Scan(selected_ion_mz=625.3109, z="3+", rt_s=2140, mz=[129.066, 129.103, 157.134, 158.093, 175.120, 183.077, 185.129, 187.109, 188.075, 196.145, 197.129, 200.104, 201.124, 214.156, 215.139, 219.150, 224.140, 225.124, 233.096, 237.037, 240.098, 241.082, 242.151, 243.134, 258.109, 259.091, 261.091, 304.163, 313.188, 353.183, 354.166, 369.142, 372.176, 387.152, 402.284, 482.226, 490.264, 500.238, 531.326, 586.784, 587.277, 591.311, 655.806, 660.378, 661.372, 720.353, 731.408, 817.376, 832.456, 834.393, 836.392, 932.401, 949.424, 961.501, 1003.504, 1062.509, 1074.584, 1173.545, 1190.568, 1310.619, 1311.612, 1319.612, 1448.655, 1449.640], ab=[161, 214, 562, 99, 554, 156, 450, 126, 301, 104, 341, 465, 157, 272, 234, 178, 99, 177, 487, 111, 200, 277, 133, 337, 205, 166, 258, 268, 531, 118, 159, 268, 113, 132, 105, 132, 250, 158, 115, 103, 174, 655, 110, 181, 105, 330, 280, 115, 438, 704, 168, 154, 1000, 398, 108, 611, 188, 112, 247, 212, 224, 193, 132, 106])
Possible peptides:
  IAQLEEQLDNETK[Carboxymethyl]ER	75%
Precursor neutral mass: 1872.911 Da
What each peak is: [(157.134, "a2"), (158.093, "y1-NH3"), (175.120, "y1"), (185.129, "b2"), (200.104, "internal AQ"), (214.156, "internal QL-CO"), (215.139, "internal LE-CO"), (225.124, "internal LE-H2O"), (240.098, "internal EQ-H2O"), (241.082, "internal EE-H2O"), (242.151, "internal QL"), (243.134, "internal LE"), (258.109, "internal EQ"), (259.091, "internal EE"), (304.163, "y2"), (313.188, "b3"), (354.166, "internal LEE-H2O"), (369.142, "internal EEQ-H2O"), (372.176, "internal LEE"), (387.152, "internal EEQ"), (490.264, "y3"), (500.238, "internal QLEE"), (586.784, "y9-H2O^2"), (587.277, "y9-NH3^2"), (591.311, "y4"), (720.353, "y5"), (817.376, "y6-NH3"), (834.393, "y6"), (836.392, "y13-H2O^2"), (932.401, "y7-NH3"), (949.424, "y7"), (1062.509, "y8"), (1173.545, "y9-NH3"), (1190.568, "y9"), (1319.612, "y10"), (1448.655, "y11")]

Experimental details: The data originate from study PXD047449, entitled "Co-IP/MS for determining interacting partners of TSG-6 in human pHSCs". The origin of the sample is Homo sapiens. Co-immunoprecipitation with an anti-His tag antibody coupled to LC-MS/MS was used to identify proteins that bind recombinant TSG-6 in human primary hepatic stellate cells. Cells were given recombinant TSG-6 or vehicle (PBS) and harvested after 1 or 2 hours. Sample conditions: material: primary hepatic stellate cells; treatment: vehicle (PBS); time: 1 h; extract: anti-His tag co-immunoprecipitation. For digestion, trypsin was used. MS/MS on Orbitrap Fusion, fragmentation by HCD.